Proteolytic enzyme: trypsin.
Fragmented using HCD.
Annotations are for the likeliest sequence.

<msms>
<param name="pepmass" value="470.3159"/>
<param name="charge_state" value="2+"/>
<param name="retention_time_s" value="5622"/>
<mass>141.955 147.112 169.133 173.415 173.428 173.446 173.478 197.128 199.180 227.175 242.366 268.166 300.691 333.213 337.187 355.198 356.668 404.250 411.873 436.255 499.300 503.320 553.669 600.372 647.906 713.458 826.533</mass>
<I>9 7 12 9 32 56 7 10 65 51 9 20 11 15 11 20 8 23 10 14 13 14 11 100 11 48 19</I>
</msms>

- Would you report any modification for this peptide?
  No modifications to list.

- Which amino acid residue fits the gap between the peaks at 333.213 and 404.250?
  The step is 71.037; alanine (A) has residue mass 71.037 and matches it.

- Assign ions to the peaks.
  y1 +K 147.11
y3 +SV 333.21
y4 +A 404.25
y5 +V 503.32
y6 +P 600.37
y6++ 300.69
y7 +L 713.46
y8 +L 826.53
b2 +IL 227.18
a2 199.18
PV-CO internal 169.13
PV internal 197.13
PVA internal 268.17
PVAS internal 355.20

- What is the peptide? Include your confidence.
  ILLPVASVK - near certain